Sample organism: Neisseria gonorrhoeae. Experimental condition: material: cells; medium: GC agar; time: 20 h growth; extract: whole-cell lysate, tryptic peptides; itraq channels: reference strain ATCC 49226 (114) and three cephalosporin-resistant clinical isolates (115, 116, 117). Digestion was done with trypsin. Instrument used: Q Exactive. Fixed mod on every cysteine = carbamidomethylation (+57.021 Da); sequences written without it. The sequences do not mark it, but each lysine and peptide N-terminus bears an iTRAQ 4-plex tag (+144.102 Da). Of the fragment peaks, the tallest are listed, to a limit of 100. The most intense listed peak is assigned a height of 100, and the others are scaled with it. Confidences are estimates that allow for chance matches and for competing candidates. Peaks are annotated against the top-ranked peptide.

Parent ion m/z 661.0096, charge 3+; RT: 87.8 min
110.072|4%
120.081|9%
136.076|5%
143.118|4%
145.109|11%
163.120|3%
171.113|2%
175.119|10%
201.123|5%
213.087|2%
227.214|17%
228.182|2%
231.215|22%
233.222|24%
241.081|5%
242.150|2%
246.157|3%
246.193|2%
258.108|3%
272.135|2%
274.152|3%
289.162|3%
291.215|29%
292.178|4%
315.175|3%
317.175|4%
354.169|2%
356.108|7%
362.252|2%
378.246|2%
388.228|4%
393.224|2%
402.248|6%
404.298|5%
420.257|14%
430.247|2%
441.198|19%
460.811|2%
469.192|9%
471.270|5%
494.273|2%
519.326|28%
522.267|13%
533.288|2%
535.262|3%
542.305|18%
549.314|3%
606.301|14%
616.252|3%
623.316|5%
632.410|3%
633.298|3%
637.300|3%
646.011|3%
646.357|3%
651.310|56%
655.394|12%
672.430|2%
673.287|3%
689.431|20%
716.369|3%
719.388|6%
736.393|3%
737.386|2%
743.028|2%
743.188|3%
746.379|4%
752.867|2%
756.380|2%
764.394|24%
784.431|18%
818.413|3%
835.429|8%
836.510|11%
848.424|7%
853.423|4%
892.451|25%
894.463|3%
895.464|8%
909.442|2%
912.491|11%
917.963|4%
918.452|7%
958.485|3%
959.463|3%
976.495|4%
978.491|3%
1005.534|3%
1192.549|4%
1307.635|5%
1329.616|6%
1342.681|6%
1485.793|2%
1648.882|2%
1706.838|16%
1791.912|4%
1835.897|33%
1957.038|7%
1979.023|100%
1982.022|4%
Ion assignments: immonium F = 120.081 | intact tag = 145.109 | y1 = 175.119 | internal IAG = 242.150 | y2-NH3 = 272.135 | y2 = 289.162 | b1 = 292.178 | y3 = 388.228 | b2 = 393.224 | y4-CH4SO = 471.270 | a3 = 494.273 | b3 = 522.267 | y4 = 535.262 | y5-CH4SO = 542.305 | y5 = 606.301 | a4 = 623.316 | b4-H2O = 633.298 | b4 = 651.310 | y6 = 719.388 | a5 = 736.393 | b5-H2O = 746.379 | b5 = 764.394 | y7-CH4SO = 784.431 | b6 = 835.429 | y7 = 848.424 | b7 = 892.451 | y8-CH4SO = 912.491 | y8-H2O = 958.485 | y8-NH3 = 959.463 | y8 = 976.495 | b8 = 1005.534
Top candidate: FTEEIAGLQEIAM(ox)VNR, confident
Molecular formula: C83[13C]3H141N22[15N]O28S | Theoretical neutral mass: 1980.0108 Da | Matched intensity: 34% | Bond coverage: 15 of 15 | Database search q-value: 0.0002 | Precursor neutral mass: 1980.007 Da | Order taken from the database: none